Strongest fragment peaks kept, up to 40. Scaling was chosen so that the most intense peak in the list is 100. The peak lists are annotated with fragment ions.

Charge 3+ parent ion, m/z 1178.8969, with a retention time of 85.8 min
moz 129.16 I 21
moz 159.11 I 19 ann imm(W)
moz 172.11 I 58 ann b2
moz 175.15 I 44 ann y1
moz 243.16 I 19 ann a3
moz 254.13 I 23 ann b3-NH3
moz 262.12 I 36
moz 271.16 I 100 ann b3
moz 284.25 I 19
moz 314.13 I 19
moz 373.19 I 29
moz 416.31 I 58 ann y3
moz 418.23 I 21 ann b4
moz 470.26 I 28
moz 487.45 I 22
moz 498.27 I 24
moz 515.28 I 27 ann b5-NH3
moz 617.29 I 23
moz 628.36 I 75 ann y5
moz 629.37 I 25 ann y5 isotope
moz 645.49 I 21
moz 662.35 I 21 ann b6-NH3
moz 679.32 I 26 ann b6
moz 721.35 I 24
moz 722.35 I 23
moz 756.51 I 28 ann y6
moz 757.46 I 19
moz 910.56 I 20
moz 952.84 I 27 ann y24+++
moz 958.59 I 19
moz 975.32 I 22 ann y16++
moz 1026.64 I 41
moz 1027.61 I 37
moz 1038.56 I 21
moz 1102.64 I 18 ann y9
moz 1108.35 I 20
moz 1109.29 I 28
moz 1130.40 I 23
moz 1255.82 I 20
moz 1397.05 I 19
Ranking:
1) NGVFNFPQSGTHNWAYWGQQLQAM(+15.99)KPDLQR: highly likely
Modifications: oxidation on M24
Theoretical neutral mass: 3533.6687 Da
Precursor error: +0.0 ppm
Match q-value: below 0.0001
Protein match: Esterase (MSMEI_6230, I7GFQ8)
Location: 298-327
Taxon: Mycolicibacterium smegmatis
Observed mass: 3533.669 Da

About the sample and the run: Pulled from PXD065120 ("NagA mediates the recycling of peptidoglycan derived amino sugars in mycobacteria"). The sample analysed here came from Mycolicibacterium smegmatis. Recorded for this sample: material: whole cells; medium: Middlebrook 7H9; time: mid-exponential phase (OD600 0.8); genotype: wild type. The enzyme used for digestion was trypsin. Tandem mass spectra were obtained on Orbitrap Fusion. Low-resolution MS/MS; allow 0.5 m/z on fragment masses.